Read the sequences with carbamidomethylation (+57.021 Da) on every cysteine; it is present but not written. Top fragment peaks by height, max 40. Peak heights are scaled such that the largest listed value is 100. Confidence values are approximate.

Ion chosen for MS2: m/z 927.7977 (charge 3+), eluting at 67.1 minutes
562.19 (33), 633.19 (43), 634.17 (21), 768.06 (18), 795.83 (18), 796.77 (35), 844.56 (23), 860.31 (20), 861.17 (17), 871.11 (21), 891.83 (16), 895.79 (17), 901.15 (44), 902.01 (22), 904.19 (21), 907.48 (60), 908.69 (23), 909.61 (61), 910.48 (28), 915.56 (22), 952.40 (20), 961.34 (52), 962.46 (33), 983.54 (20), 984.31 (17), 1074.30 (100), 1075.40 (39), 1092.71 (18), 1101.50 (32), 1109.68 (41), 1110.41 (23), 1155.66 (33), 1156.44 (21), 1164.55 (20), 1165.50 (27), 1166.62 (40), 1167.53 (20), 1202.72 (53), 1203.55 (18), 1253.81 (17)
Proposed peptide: FAAEHTIFASN(+0.98)TSSLQITNIANATTR at M+1
Reliability: 50%
Alternative assignments: FAAEHTIFASNTSSLQ(+0.98)ITNIANATTR at M+1 [15%]; FAAEHTIFASN(+0.98)TSSLQITN(+0.98)IANATTR [15%]; other [20%]
Ions assigned for the leading candidate: 562.19 is y5, 633.19 is y6, 860.31 is y8, 961.34 is y9, 795.83 is y15²⁺, 1110.41 is b21²⁺, 1202.72 is b23²⁺, 952.40 is b18-NH3²⁺ or b18-H2O²⁺, 1074.30 is b20²⁺ or y10, 634.17 is y6 13C, 962.46 is y9 13C

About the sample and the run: Proteolysis was carried out with trypsin. Fragmentation was carried out by CID. Fragment m/z values are accurate only to about 0.5.